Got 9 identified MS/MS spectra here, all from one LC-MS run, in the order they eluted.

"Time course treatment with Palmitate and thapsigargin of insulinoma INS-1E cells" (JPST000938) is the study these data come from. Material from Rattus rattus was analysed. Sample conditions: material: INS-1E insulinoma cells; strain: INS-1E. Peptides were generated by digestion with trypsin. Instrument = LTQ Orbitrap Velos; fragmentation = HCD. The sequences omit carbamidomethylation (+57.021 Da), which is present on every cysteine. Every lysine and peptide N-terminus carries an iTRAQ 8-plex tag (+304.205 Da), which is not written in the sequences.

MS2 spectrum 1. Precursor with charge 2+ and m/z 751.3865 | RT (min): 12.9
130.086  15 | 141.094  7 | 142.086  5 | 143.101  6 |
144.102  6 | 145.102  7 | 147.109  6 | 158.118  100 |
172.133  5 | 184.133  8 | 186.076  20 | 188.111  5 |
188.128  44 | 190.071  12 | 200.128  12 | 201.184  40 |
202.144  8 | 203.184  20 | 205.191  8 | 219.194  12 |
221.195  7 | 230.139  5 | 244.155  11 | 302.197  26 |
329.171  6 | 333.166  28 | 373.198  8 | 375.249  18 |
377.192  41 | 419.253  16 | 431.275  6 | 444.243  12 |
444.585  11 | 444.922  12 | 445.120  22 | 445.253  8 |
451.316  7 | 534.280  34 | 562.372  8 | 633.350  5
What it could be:
#1 NDVCEEK | fairly confident
Molecular formula: C48[13C]14H104N16[15N]2O22S | Share of listed intensity explained: 11%
Ion assignments:
130.086  15 <none> | 141.094  7 <none> | 142.086  5 <none> | 143.101  6 <none> |
144.102  6 <none> | 145.102  7 <none> | 147.109  6 <none> | 158.118  100 <none> |
172.133  5 <none> | 184.133  8 <none> | 186.076  20 <none> | 188.111  5 <none> |
188.128  44 <none> | 190.071  12 <none> | 200.128  12 <none> | 201.184  40 <none> |
202.144  8 <none> | 203.184  20 <none> | 205.191  8 <none> | 219.194  12 <none> |
221.195  7 <none> | 230.139  5 <none> | 244.155  11 <none> | 302.197  26 <none> |
329.171  6 <none> | 333.166  28 <none> | 373.198  8 <none> | 375.249  18 <none> |
377.192  41 <none> | 419.253  16 <b1> | 431.275  6 <none> | 444.243  12 <none> |
444.585  11 <none> | 444.922  12 <none> | 445.120  22 <none> | 445.253  8 <none> |
451.316  7 <y1> | 534.280  34 <b2> | 562.372  8 <y2-H2O> | 633.350  5 <b3>

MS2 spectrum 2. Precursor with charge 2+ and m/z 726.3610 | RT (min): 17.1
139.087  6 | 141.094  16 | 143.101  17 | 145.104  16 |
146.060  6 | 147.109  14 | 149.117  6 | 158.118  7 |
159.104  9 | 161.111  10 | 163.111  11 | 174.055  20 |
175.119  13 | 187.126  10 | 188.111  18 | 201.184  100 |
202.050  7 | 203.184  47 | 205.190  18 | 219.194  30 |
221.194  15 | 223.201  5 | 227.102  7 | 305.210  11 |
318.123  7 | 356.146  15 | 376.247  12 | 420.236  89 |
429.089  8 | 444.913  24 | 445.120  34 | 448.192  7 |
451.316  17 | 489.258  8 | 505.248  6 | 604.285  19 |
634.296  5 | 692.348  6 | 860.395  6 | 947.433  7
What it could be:
#1 AESPEEVACR | fairly confident
Molecular formula: C52[13C]7H98N17[15N]O22S | Share of listed intensity explained: 10%
Ion assignments:
139.087  6 <none> | 141.094  16 <none> | 143.101  17 <none> | 145.104  16 <none> |
146.060  6 <none> | 147.109  14 <none> | 149.117  6 <none> | 158.118  7 <none> |
159.104  9 <none> | 161.111  10 <none> | 163.111  11 <none> | 174.055  20 <none> |
175.119  13 <y1> | 187.126  10 <none> | 188.111  18 <none> | 201.184  100 <none> |
202.050  7 <none> | 203.184  47 <none> | 205.190  18 <none> | 219.194  30 <none> |
221.194  15 <none> | 223.201  5 <none> | 227.102  7 <none> | 305.210  11 <tag ion> |
318.123  7 <y2-NH3> | 356.146  15 <none> | 376.247  12 <b1> | 420.236  89 <none> |
429.089  8 <none> | 444.913  24 <none> | 445.120  34 <none> | 448.192  7 <none> |
451.316  17 <none> | 489.258  8 <none> | 505.248  6 <y4> | 604.285  19 <none> |
634.296  5 <y5> | 692.348  6 <none> | 860.395  6 <y7> | 947.433  7 <b6>

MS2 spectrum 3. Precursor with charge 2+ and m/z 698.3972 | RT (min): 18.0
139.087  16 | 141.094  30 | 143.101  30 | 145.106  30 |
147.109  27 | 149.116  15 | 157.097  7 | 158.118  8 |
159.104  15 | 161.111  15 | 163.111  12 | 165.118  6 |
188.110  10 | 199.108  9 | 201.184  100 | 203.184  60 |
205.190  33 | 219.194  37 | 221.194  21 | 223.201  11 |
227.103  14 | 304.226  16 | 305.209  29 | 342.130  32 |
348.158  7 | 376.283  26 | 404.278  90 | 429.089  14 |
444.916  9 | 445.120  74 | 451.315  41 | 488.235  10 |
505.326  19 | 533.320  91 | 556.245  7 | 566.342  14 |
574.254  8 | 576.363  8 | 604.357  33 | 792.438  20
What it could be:
#1 VEAPEDK | confident
Molecular formula: C47[13C]14H102N14[15N]2O20 | Share of listed intensity explained: 38%
Ion assignments:
139.087  16 <none> | 141.094  30 <none> | 143.101  30 <none> | 145.106  30 <none> |
147.109  27 <none> | 149.116  15 <none> | 157.097  7 <none> | 158.118  8 <none> |
159.104  15 <none> | 161.111  15 <none> | 163.111  12 <none> | 165.118  6 <none> |
188.110  10 <none> | 199.108  9 <none> | 201.184  100 <none> | 203.184  60 <none> |
205.190  33 <none> | 219.194  37 <none> | 221.194  21 <none> | 223.201  11 <none> |
227.103  14 <none> | 304.226  16 <none> | 305.209  29 <tag ion> | 342.130  32 <int(PED)> |
348.158  7 <none> | 376.283  26 <a1> | 404.278  90 <b1> | 429.089  14 <none> |
444.916  9 <none> | 445.120  74 <none> | 451.315  41 <y1> | 488.235  10 <none> |
505.326  19 <a2> | 533.320  91 <b2> | 556.245  7 <none> | 566.342  14 <y2> |
574.254  8 <none> | 576.363  8 <a3> | 604.357  33 <b3> | 792.438  20 <y4>

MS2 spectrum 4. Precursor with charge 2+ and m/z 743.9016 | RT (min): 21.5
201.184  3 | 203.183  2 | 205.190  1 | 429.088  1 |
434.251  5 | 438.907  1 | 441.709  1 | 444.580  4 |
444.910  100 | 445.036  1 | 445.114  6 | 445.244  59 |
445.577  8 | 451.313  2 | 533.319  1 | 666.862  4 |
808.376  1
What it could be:
#1 EVCDEVK | fairly confident
Molecular formula: C49[13C]14H107N15[15N]2O21S | Share of listed intensity explained: 5%
Ion assignments:
201.184  3 <none> | 203.183  2 <none> | 205.190  1 <none> | 429.088  1 <none> |
434.251  5 <b1> | 438.907  1 <none> | 441.709  1 <none> | 444.580  4 <none> |
444.910  100 <none> | 445.036  1 <none> | 445.114  6 <none> | 445.244  59 <none> |
445.577  8 <none> | 451.313  2 <y1> | 533.319  1 <b2> | 666.862  4 <none> |
808.376  1 <b4>

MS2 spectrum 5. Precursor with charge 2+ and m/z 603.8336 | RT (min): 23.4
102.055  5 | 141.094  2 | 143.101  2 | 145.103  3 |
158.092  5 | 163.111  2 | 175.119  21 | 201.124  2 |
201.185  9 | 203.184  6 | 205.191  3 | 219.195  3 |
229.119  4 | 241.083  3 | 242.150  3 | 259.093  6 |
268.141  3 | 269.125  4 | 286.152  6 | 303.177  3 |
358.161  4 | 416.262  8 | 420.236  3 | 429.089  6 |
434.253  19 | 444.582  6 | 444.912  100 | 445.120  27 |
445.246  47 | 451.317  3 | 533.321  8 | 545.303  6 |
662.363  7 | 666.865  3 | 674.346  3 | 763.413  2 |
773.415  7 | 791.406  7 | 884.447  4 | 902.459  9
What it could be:
#1 EVEELQR | confident
Molecular formula: C44[13C]7H87N14[15N]O18 | Share of listed intensity explained: 30%
Ion assignments:
102.055  5 <Imm-E> | 141.094  2 <none> | 143.101  2 <none> | 145.103  3 <none> |
158.092  5 <y1-NH3> | 163.111  2 <none> | 175.119  21 <y1> | 201.124  2 <none> |
201.185  9 <none> | 203.184  6 <none> | 205.191  3 <none> | 219.195  3 <none> |
229.119  4 <none> | 241.083  3 <none> | 242.150  3 <none> | 259.093  6 <none> |
268.141  3 <none> | 269.125  4 <none> | 286.152  6 <y2-NH3> | 303.177  3 <y2> |
358.161  4 <int(VEE)> | 416.262  8 <y3> | 420.236  3 <none> | 429.089  6 <none> |
434.253  19 <b1> | 444.582  6 <none> | 444.912  100 <none> | 445.120  27 <none> |
445.246  47 <none> | 451.317  3 <none> | 533.321  8 <b2> | 545.303  6 <y4> |
662.363  7 <b3> | 666.865  3 <none> | 674.346  3 <y5> | 763.413  2 <a4> |
773.415  7 <y6> | 791.406  7 <b4> | 884.447  4 <none> | 902.459  9 <none>

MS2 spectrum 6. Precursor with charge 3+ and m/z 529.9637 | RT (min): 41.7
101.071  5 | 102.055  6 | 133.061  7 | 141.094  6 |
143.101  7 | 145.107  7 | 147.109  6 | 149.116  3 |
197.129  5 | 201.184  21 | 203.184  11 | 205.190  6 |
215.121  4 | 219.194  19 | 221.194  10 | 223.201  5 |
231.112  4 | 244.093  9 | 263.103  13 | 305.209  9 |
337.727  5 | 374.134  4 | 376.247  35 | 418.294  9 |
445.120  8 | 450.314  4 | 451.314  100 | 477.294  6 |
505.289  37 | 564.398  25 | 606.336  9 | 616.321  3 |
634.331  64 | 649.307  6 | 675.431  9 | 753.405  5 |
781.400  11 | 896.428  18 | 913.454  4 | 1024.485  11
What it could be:
#1 AEEFDQIK | confident
Molecular formula: C57[13C]14H114N16[15N]2O22 | Share of listed intensity explained: 70%
Ion assignments:
101.071  5 <Imm-Q> | 102.055  6 <Imm-E> | 133.061  7 <none> | 141.094  6 <none> |
143.101  7 <none> | 145.107  7 <none> | 147.109  6 <none> | 149.116  3 <none> |
197.129  5 <none> | 201.184  21 <none> | 203.184  11 <none> | 205.190  6 <none> |
215.121  4 <none> | 219.194  19 <none> | 221.194  10 <none> | 223.201  5 <none> |
231.112  4 <none> | 244.093  9 <int(DQ)> | 263.103  13 <int(FD)> | 305.209  9 <tag ion> |
337.727  5 <none> | 374.134  4 <none> | 376.247  35 <b1> | 418.294  9 <none> |
445.120  8 <none> | 450.314  4 <none> | 451.314  100 <y1> | 477.294  6 <a2> |
505.289  37 <b2> | 564.398  25 <y2> | 606.336  9 <a3> | 616.321  3 <b3-H2O> |
634.331  64 <b3> | 649.307  6 <none> | 675.431  9 <y3-NH3> | 753.405  5 <a4> |
781.400  11 <b4> | 896.428  18 <b5> | 913.454  4 <none> | 1024.485  11 <b6>

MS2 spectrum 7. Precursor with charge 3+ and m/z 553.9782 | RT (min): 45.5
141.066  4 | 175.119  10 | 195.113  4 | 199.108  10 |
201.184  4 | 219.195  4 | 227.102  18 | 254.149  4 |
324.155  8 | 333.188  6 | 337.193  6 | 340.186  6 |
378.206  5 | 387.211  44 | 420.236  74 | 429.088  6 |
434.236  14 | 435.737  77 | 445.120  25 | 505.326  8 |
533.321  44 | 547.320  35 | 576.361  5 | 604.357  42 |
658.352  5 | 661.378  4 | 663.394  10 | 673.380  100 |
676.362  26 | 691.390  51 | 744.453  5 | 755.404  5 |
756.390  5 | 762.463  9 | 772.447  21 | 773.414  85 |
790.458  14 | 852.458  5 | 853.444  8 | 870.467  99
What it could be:
#1 DLASVPPELTASR | confident
Molecular formula: C65[13C]7H122N19[15N]O24 | Share of listed intensity explained: 93%
Ion assignments:
141.066  4 <none> | 175.119  10 <y1> | 195.113  4 <int(PP)> | 199.108  10 <int(PE-CO)> |
201.184  4 <none> | 219.195  4 <none> | 227.102  18 <int(PE)> | 254.149  4 <none> |
324.155  8 <int(PPE)> | 333.188  6 <y3> | 337.193  6 <none> | 340.186  6 <int(PEL)> |
378.206  5 <y7-H2O(2+)> | 387.211  44 <y7(2+)> | 420.236  74 <b1> | 429.088  6 <none> |
434.236  14 <y4> | 435.737  77 <y8(2+)> | 445.120  25 <none> | 505.326  8 <a2> |
533.321  44 <b2> | 547.320  35 <y5> | 576.361  5 <a3> | 604.357  42 <b3> |
658.352  5 <y6-H2O> | 661.378  4 <none> | 663.394  10 <a4> | 673.380  100 <b4-H2O> |
676.362  26 <y6> | 691.390  51 <b4> | 744.453  5 <none> | 755.404  5 <y7-H2O> |
756.390  5 <y7-NH3> | 762.463  9 <a5> | 772.447  21 <b5-H2O> | 773.414  85 <y7> |
790.458  14 <b5> | 852.458  5 <y8-H2O> | 853.444  8 <y8-NH3> | 870.467  99 <y8>

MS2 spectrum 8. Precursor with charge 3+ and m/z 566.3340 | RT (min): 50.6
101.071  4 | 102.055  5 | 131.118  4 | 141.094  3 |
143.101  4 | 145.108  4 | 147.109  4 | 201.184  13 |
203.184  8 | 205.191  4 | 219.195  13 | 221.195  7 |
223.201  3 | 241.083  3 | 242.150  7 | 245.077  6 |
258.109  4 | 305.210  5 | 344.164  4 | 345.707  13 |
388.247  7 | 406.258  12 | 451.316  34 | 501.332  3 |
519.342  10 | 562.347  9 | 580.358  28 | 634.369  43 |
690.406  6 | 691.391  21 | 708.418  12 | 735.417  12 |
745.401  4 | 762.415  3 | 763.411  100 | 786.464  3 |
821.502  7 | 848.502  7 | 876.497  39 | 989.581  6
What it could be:
#1 TLDEILQEK | confident
Molecular formula: C61[13C]14H129N17[15N]2O24 | Share of listed intensity explained: 82%
Ion assignments:
101.071  4 <Imm-Q> | 102.055  5 <Imm-E> | 131.118  4 <none> | 141.094  3 <none> |
143.101  4 <none> | 145.108  4 <none> | 147.109  4 <none> | 201.184  13 <none> |
203.184  8 <none> | 205.191  4 <none> | 219.195  13 <none> | 221.195  7 <none> |
223.201  3 <none> | 241.083  3 <none> | 242.150  7 <int(LQ)> | 245.077  6 <int(DE)> |
258.109  4 <int(QE)> | 305.210  5 <tag ion> | 344.164  4 <none> | 345.707  13 <y3-H2O(2+)> |
388.247  7 <none> | 406.258  12 <b1> | 451.316  34 <y1> | 501.332  3 <b2-H2O> |
519.342  10 <b2> | 562.347  9 <y2-H2O> | 580.358  28 <y2> | 634.369  43 <b3> |
690.406  6 <y3-H2O> | 691.391  21 <y3-NH3> | 708.418  12 <y3> | 735.417  12 <a4> |
745.401  4 <b4-H2O> | 762.415  3 <none> | 763.411  100 <b4> | 786.464  3 <none> |
821.502  7 <y4> | 848.502  7 <a5> | 876.497  39 <b5> | 989.581  6 <b6>

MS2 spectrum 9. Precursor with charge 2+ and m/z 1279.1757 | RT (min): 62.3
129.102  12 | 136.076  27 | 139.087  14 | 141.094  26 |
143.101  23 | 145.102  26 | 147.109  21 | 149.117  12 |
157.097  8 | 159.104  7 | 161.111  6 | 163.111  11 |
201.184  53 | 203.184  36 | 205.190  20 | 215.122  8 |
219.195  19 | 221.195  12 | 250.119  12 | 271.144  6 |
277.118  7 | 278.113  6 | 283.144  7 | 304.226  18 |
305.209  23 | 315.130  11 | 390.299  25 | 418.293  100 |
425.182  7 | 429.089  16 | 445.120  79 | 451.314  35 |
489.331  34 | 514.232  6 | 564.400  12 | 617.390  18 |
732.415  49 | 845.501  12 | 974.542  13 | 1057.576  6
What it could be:
#1 IAQDLEM[+15.9949]YGVNYFEIK | confident
Molecular formula: C103[13C]14H181N25[15N]2O34S | Share of listed intensity explained: 44%
Ion assignments:
129.102  12 <none> | 136.076  27 <Imm-Y> | 139.087  14 <none> | 141.094  26 <none> |
143.101  23 <none> | 145.102  26 <none> | 147.109  21 <none> | 149.117  12 <none> |
157.097  8 <none> | 159.104  7 <none> | 161.111  6 <none> | 163.111  11 <none> |
201.184  53 <none> | 203.184  36 <none> | 205.190  20 <none> | 215.122  8 <none> |
219.195  19 <none> | 221.195  12 <none> | 250.119  12 <none> | 271.144  6 <none> |
277.118  7 <none> | 278.113  6 <none> | 283.144  7 <none> | 304.226  18 <none> |
305.209  23 <tag ion> | 315.130  11 <int(AQD)> | 390.299  25 <a1> | 418.293  100 <b1> |
425.182  7 <int(NYF)> | 429.089  16 <none> | 445.120  79 <none> | 451.314  35 <y1> |
489.331  34 <b2> | 514.232  6 <none> | 564.400  12 <y2> | 617.390  18 <b3> |
732.415  49 <b4> | 845.501  12 <b5> | 974.542  13 <b6> | 1057.576  6 <b7-CH4SO>